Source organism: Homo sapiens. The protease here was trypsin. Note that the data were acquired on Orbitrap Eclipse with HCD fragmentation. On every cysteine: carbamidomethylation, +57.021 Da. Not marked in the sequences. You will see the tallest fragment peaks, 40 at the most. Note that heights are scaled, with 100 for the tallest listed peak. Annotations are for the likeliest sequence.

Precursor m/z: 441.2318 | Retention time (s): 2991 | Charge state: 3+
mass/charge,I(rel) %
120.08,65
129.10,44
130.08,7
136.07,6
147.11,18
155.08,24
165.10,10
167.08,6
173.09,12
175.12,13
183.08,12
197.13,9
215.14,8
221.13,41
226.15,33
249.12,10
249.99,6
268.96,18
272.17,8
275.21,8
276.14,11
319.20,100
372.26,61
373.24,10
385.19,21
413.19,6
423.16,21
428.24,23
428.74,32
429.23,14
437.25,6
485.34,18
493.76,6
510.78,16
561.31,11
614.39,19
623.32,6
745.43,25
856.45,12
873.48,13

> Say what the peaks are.
  147.11 y1
  275.21 y2
  372.26 y3
  485.34 y4
  614.39 y5
  745.43 y6
  873.48 y7
  437.25 y7++
  510.78 y8++
  561.31 y9++
  129.10 y1-H2O
  130.08 y1-NH3
  856.45 y7-NH3
  428.24 y7-H2O++
  428.74 y7-NH3++
  183.08 b2-H2O
  173.09 a2
  221.13 internal-TF-CO
  226.15 internal-PK
  249.12 internal-TF
  120.08 imm. F

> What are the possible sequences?
EATFQMELPKK
Posterior probability: 0.99